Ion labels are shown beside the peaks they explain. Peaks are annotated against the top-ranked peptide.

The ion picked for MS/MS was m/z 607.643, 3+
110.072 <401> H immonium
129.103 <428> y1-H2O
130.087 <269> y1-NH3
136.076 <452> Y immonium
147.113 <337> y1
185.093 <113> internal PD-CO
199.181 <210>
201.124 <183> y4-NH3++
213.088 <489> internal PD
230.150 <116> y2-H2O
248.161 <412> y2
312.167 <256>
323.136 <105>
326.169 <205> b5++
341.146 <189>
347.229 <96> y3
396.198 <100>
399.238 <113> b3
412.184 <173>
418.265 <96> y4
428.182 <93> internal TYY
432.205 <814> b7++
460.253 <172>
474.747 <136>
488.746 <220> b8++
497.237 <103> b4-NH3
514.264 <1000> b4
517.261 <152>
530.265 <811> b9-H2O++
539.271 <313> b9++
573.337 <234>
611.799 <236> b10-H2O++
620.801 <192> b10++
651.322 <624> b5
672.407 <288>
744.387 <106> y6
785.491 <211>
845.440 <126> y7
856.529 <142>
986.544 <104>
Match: RIEDHPDITYYAVTK
Estimated confidence: 99%
Bond coverage: 11 of 14 | From protein: Methylenetetrahydrofolate reductase 1 (NCU07690, Q7S830) | Stretches of unproven order: R1-E3, P6-D7

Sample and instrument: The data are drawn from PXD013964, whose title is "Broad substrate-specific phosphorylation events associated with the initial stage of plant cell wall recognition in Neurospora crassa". Taxon: Neurospora crassa. Recorded for this sample: strain: FGSC 2489; genotype: wild type; medium: Vogel's salts, pre-grown on 2% sucrose; treatment: D-xylose; dose: 2 mM; time: 2 minute. The digesting enzyme was trypsin. The measurements were made on Q Exactive.